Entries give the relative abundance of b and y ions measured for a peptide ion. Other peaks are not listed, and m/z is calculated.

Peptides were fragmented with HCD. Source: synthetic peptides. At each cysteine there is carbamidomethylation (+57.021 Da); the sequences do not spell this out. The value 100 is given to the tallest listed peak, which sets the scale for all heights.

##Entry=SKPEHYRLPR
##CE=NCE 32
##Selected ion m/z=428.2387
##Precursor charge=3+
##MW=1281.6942
m/z	abundance %	annotation
534.291	100	y8++
421.243	10	y6++
485.764	4	y7++
216.134	3	b2+
175.119	2	y1+
272.172	1	y2+

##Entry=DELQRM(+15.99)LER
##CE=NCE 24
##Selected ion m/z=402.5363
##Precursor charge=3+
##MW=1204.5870
m/z	abundance %	annotation
481.266	100	y7++
424.724	36	y6++
245.077	21	b2+
360.695	13	y5++
545.787	6	y8++
175.119	3	y1+
304.162	3	y2+
417.246	3	y3+
564.281	2	y4+
358.161	1	b3+

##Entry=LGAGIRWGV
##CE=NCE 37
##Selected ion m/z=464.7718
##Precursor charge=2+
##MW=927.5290
m/z	abundance %	annotation
815.452	100	y8+
687.394	39	y6+
758.431	36	y7+
171.113	29	b2+
517.288	11	y4+
118.086	8	y1+
630.372	8	y5+
242.150	3	b3+
299.171	3	b4+
175.108	2	y2+
361.187	2	y3+
379.719	2	y7++
568.357	2	b6+

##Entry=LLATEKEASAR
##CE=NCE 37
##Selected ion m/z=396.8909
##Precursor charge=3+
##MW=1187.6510
m/z	abundance %	annotation
533.268	100	y5+
404.225	71	y4+
661.363	61	y6+
790.405	33	y7+
175.119	28	y1+
331.185	18	y6++
333.188	17	y3+
891.453	14	y8+
446.230	12	y8++
227.175	10	b2+
481.749	8	y9++
246.156	7	y2+
962.490	4	y9+
395.706	2	y7++

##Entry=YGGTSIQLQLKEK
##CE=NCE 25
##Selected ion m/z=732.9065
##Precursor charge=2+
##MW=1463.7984
m/z	abundance %	annotation
886.536	100	y7+
651.375	93	y12++
622.864	84	y11++
1086.652	65	y9+
758.477	62	y6+
404.250	47	y3+
999.620	47	y8+
276.155	44	y2+
645.393	42	y5+
517.334	39	y4+
147.113	24	y1+
379.161	24	b4+
594.353	24	y10++
278.114	18	b3+
1318.700	18	b12+
221.092	17	b2+
1061.563	17	b10+
543.830	16	y9++
707.336	15	b7+
1301.742	13	y12+
820.420	12	b8+
948.479	12	b9+
466.193	11	b5+
579.277	11	b6+
1244.721	11	y11+
659.854	10	b12++
1189.658	10	b11+
1187.699	8	y10+
500.314	3	y8++

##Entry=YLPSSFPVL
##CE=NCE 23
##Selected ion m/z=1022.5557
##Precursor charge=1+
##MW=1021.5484
m/z	abundance %	annotation
746.408	100	y7+
695.340	69	b6+
328.223	30	y3+
475.292	16	y4+
891.461	12	b8+
792.393	5	b7+
548.271	4	b5+
562.324	4	y5+
461.239	3	b4+
277.155	2	b2+
859.492	1	y8+

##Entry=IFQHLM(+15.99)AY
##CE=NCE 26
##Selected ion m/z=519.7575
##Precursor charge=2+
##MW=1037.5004
m/z	abundance %	annotation
182.081	100	y1+
925.424	49	y7+
857.434	48	b7+
786.397	42	b6+
253.118	36	y2+
778.355	30	y6+
393.702	21	b6++
261.160	17	b2+
429.221	16	b7++
639.361	12	b5+
526.277	8	b4+
650.297	7	y5+
400.154	5	y3+
463.215	5	y7++
513.238	4	y4+

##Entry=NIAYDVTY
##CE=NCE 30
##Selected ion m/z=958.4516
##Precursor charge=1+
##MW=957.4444
m/z	abundance %	annotation
228.134	100	b2+
299.171	82	b3+
577.262	19	b5+
283.129	15	y2+
676.330	10	b6+
462.235	5	b4+
777.378	5	b7+

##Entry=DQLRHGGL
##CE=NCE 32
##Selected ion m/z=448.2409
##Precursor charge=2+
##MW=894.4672
m/z	abundance %	annotation
652.389	100	y6+
539.305	62	y5+
244.093	42	b2+
513.278	38	b4+
325.672	36	b5++
383.204	32	y4+
132.102	29	y1+
382.694	26	b7++
354.183	25	b6++
650.337	22	b5+
390.727	17	y7++
189.123	15	y2+
764.380	10	b7+
246.145	8	y3+
326.698	7	y6++
707.358	6	b6+
357.177	3	b3+
780.448	3	y7+
270.156	2	y5++

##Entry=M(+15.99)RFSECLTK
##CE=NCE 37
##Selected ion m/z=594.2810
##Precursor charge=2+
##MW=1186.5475
m/z	abundance %	annotation
248.160	100	y2+
147.113	85	y1+
667.287	80	b5+
827.317	71	b6+
940.402	23	b7+
884.418	17	y7+
521.275	14	y4+
361.245	13	y3+
538.244	11	b4+
334.147	10	b5++
414.162	9	b6++
520.763	8	y8++
1041.449	7	b8+
304.144	5	b2+
451.212	4	b3+
269.626	2	b4++
470.704	1	b7++